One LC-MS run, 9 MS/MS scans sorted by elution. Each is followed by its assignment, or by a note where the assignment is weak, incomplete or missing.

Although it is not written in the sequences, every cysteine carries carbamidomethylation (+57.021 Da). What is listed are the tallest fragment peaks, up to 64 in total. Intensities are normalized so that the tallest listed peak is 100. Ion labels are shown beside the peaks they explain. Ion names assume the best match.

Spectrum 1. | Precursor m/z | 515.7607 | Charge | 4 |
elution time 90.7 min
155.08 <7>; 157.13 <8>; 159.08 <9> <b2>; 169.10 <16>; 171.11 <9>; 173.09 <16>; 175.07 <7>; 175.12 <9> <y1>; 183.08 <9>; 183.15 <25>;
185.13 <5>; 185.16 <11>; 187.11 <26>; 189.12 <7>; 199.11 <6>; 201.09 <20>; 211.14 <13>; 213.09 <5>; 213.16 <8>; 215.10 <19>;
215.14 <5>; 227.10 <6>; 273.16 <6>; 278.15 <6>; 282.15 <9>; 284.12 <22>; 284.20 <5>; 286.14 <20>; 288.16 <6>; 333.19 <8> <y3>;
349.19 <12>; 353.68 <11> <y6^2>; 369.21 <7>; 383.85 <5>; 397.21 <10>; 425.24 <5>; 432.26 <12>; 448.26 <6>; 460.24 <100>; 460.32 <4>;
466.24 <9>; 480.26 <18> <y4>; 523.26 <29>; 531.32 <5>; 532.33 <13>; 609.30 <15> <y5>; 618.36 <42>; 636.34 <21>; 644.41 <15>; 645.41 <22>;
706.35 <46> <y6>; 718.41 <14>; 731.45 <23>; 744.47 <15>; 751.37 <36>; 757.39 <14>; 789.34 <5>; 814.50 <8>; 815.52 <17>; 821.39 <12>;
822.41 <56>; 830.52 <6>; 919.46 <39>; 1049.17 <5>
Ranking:
* SAIEVLHQTNNFPEFTGR: probable
Mods: none | Error: +0.7 ppm | Bond coverage: 6 of 17

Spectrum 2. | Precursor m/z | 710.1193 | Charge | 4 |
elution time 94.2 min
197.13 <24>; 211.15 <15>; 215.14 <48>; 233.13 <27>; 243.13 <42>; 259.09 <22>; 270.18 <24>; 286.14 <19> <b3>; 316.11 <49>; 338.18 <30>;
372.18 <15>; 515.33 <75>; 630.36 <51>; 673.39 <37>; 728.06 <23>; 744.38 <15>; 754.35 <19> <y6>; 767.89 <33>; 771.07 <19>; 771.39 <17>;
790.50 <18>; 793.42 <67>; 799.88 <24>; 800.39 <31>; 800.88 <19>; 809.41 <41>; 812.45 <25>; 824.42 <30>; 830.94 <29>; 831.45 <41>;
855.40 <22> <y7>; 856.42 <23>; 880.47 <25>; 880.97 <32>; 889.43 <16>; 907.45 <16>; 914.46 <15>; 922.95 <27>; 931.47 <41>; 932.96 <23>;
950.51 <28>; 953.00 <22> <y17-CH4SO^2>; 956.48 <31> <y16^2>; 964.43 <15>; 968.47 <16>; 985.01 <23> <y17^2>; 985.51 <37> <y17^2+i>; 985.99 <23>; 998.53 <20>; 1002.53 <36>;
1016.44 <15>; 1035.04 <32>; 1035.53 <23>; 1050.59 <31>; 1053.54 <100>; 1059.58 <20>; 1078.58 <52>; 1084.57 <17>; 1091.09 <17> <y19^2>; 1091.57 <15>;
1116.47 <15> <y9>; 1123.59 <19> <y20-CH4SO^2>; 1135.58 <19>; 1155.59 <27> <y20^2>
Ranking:
* VGEEIEIVGIRPTVKTTCTGVEM[Oxidation]FR: probable
Mods: oxidation on M23 | Error: +0.6 ppm | Bond coverage: 8 of 24

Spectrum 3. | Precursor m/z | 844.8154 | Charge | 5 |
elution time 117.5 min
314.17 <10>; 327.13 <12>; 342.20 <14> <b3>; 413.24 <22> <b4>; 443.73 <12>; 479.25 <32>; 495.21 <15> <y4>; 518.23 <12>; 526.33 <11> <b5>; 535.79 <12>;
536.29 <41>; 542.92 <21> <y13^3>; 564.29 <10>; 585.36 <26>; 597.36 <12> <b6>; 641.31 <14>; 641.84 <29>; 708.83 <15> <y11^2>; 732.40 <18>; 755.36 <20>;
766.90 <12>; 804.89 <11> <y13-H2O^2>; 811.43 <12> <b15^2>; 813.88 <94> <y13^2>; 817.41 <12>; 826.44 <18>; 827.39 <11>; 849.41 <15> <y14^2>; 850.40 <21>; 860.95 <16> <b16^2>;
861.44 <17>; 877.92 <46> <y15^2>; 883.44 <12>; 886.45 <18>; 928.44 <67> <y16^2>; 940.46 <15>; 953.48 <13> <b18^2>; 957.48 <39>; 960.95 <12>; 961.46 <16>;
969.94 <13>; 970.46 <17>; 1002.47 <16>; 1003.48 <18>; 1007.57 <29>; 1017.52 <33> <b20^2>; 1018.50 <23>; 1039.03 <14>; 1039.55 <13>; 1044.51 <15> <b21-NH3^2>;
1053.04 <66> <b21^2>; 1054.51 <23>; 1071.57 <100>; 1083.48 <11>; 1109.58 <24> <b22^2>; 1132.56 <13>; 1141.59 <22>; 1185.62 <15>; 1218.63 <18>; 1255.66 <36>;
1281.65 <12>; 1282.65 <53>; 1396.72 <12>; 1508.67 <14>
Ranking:
* VLEAIAPEKDVDGFHVANAGALM[Oxidation]TGAPLFRPCTPYGCMK: probable
Mods: oxidation on M23 | Error: +1.0 ppm | Bond coverage: 16 of 38

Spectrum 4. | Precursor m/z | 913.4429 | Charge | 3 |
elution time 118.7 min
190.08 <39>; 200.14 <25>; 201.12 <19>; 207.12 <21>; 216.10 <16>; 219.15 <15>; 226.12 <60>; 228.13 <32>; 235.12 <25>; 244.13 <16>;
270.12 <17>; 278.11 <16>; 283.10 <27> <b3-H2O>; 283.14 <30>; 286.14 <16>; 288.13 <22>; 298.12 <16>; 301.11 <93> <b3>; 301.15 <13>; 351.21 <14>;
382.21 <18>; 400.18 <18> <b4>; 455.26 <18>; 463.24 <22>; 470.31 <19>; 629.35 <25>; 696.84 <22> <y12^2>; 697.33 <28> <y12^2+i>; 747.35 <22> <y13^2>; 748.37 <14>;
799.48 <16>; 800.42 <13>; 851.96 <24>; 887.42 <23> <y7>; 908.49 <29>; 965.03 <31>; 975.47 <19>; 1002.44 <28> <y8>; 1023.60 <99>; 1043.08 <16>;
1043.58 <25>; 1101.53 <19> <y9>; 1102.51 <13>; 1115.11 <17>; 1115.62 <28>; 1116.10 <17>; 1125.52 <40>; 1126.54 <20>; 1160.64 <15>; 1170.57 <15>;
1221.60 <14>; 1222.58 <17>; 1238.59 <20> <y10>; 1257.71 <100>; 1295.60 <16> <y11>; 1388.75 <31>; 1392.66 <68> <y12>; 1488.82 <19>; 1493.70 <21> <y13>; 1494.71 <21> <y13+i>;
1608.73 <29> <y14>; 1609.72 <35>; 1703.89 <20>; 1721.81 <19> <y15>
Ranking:
* DGQVYNLNLIDTPGHVDFSYEVSR: probable
Mods: none | Error: +3.1 ppm | Bond coverage: 11 of 23
Another precursor seems to contribute: EVGPQGSGVIISQVMPHPGNATLPVVR (3+, m/z 913.83): b3 at 286.14 | y4 at 470.31 | y10 at 1023.60 | y12 at 1257.71 | y13 at 1388.75

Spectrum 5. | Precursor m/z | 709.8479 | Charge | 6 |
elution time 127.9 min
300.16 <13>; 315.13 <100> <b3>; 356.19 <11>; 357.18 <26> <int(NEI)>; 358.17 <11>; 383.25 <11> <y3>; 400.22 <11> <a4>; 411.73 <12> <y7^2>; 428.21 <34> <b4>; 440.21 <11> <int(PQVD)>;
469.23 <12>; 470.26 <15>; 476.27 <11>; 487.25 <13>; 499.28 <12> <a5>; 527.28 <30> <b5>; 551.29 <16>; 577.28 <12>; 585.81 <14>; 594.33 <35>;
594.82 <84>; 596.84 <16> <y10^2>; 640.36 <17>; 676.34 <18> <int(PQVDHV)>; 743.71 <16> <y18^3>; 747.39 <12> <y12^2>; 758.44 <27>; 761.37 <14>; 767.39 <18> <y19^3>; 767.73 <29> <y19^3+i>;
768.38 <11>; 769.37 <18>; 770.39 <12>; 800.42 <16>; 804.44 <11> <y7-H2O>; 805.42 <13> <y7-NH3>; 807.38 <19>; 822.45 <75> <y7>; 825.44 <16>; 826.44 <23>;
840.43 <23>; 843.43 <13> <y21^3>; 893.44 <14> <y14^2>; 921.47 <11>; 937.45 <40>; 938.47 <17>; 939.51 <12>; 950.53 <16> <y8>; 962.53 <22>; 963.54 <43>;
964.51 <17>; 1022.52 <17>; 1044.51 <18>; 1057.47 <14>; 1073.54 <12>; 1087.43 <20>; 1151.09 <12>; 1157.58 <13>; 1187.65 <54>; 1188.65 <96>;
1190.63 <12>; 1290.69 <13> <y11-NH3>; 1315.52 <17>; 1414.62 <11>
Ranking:
* DQAIVCNIGHFDNEIDIASVEKYEWDEIKPQVDHVK: probable
Mods: only the fixed ones | Error: +1.5 ppm | Bond coverage: 12 of 35
Another precursor seems to contribute: IEGAVGIGQIPQGFGIQAELK (3+, m/z 709.06): b3 at 300.16 | b7 at 640.36 | y7 at 758.44 | b9 at 825.44 | y9 at 962.53

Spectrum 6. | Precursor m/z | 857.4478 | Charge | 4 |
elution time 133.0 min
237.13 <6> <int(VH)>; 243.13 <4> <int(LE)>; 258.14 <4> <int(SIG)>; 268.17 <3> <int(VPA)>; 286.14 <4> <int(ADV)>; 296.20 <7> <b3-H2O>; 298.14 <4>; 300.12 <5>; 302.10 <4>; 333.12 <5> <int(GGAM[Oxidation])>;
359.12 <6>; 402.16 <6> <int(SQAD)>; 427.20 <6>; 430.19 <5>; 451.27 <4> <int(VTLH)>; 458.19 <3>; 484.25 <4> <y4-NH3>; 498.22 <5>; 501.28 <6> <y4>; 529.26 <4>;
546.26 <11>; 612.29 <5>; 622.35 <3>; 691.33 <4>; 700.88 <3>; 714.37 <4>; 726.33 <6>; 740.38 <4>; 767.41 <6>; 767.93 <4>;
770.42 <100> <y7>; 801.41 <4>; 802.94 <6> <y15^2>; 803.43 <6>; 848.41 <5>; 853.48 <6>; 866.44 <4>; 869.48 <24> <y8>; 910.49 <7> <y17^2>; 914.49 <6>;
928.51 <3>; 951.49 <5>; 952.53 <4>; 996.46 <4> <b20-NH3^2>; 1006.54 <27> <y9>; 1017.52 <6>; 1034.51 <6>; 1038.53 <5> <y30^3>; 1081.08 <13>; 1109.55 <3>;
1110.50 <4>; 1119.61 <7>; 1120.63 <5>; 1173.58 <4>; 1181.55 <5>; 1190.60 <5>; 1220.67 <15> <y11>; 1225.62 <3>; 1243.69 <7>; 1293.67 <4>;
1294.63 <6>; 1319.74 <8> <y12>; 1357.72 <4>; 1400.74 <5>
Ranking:
* LSIGGAM[Oxidation]PVHSLEDALSQADVVTLHVPATPQTR: probable
Mods: oxidation on M7 | Error: +0.2 ppm | Bond coverage: 9 of 32
Another precursor seems to contribute: DGEGVVTAADIELPHDVEIINPGHVIAHLSAGGK (4+, m/z 858.45): b3 at 302.10 | b4 at 359.12 | b5 at 458.19 | y9 at 853.48 | y13 at 1243.69

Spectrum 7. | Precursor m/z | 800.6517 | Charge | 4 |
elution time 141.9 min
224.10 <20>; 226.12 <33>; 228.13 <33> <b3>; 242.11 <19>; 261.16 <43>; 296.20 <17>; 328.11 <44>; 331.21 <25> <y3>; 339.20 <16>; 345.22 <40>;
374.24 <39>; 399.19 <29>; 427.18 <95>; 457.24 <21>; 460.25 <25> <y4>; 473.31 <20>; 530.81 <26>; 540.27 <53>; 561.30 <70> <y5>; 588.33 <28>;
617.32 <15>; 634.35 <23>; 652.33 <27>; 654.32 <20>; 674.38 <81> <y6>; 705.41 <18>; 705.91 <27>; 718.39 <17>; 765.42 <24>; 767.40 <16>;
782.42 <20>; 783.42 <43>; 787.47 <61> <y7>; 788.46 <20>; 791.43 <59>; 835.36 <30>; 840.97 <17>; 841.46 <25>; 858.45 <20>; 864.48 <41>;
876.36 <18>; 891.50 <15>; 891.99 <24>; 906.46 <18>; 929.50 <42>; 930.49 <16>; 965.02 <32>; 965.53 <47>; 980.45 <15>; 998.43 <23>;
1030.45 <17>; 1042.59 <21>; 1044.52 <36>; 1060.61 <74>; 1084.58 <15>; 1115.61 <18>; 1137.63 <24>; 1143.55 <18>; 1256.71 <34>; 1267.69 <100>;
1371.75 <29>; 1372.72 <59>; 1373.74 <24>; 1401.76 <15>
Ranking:
* AGVPLEDM[Oxidation]EFWQFHPTGVAGAGVLITEGVR: possible

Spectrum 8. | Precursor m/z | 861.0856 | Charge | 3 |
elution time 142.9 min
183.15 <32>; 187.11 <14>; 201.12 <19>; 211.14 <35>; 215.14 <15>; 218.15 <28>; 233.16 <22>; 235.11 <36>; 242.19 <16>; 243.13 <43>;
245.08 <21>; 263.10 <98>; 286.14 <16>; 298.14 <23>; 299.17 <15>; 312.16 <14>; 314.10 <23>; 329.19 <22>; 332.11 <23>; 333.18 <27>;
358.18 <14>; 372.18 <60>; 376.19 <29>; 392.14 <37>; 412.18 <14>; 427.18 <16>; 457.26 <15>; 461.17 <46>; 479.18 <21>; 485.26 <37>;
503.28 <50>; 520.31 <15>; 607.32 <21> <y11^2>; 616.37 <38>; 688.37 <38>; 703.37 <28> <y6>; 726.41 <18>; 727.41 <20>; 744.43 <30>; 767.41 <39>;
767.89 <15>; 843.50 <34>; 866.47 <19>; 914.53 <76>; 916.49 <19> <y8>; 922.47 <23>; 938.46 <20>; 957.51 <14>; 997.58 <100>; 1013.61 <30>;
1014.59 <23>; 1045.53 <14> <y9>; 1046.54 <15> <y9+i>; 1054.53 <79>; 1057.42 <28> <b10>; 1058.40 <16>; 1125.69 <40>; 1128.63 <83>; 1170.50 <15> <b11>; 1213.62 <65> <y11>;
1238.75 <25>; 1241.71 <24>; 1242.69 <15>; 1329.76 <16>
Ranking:
* TGYTGEDGFELVVPAENVAGIWEK: probable
Mods: none | Error: -1.3 ppm | Bond coverage: 6 of 23

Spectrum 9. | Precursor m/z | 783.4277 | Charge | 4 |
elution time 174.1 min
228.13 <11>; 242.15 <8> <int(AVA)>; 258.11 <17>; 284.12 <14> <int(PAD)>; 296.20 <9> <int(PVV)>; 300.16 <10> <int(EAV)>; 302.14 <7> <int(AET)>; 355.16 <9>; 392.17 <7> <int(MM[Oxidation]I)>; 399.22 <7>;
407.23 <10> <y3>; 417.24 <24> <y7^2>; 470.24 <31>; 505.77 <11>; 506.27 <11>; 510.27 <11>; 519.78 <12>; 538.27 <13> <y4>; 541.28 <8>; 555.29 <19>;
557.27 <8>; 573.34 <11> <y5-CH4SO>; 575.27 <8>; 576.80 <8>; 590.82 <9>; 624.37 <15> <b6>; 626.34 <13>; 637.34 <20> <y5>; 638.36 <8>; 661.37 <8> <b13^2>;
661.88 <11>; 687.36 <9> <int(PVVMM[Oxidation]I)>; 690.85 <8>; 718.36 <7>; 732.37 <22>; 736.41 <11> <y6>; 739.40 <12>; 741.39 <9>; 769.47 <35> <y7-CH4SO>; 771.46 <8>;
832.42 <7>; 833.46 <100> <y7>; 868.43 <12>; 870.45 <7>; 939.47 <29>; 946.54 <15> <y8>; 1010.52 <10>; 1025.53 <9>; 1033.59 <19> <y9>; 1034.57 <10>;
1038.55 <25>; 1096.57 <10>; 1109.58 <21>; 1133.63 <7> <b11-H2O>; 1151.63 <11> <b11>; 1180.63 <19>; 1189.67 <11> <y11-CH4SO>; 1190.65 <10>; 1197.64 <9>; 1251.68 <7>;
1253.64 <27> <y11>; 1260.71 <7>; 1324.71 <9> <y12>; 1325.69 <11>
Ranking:
* IVPADKLVDEAVAAAETIAGYSLPVVMM[Oxidation]IK: likely
* IVPADKLVDEAVAAAETIAGYSLPVVM[Oxidation]MIK: unlikely
The doubt is over which residue is modified.

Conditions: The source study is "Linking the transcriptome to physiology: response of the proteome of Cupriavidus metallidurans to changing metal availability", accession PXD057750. Taxon: Cupriavidus metallidurans CH34. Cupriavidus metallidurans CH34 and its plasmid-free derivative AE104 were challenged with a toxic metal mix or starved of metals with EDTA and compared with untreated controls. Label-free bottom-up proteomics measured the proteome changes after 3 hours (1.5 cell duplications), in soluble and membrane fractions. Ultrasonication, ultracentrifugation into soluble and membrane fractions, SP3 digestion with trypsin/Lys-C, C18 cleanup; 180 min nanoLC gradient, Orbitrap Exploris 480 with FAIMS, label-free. Conditions of this sample: medium: Tris-buffered mineral salt medium with sodium gluconate. Protease: trypsin. Tandem mass spectra were obtained on Orbitrap Exploris 480 by means of HCD fragmentation.